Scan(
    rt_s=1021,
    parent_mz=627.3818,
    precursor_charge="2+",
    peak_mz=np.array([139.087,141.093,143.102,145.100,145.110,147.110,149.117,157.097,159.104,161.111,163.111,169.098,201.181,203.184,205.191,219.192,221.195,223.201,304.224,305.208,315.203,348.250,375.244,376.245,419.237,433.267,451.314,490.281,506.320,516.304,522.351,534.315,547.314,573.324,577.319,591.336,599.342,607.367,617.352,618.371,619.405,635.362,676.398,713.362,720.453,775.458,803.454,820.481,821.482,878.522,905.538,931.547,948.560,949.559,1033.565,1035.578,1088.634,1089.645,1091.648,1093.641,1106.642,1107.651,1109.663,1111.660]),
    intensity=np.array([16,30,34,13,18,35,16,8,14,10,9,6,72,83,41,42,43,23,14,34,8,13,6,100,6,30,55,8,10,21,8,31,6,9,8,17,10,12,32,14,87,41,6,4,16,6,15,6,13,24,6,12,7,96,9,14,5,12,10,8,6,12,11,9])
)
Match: [+304.2054]-AGTTPAK[+304.2054], very strong, 99%
Molecular formula: C41[13C]14H96N14[15N]2O16
Theoretical neutral mass: 1252.7601 Da
Cleavages seen: 6 of 6
Neutral mass: 1252.749 Da
Identified fragments: 376.245 is b(1), 619.405 is y(3), 451.314 is y(1), 635.362 is b(4), 617.352 is b(4)-H2O, 534.315 is b(3), 433.267 is b(2), 878.522 is y(6), 516.304 is b(3)-H2O, 720.453 is y(4), 803.454 is b(6), 618.371 is parent-H2O++, 348.250 is a(1), 607.367 is a(4), 506.320 is a(3), 522.351 is y(2), 775.458 is a(6)

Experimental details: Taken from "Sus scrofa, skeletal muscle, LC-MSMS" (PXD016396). Sample: Sus scrofa domesticus. The proteins underwent trypsin digestion. Instrument: Orbitrap Fusion, HCD.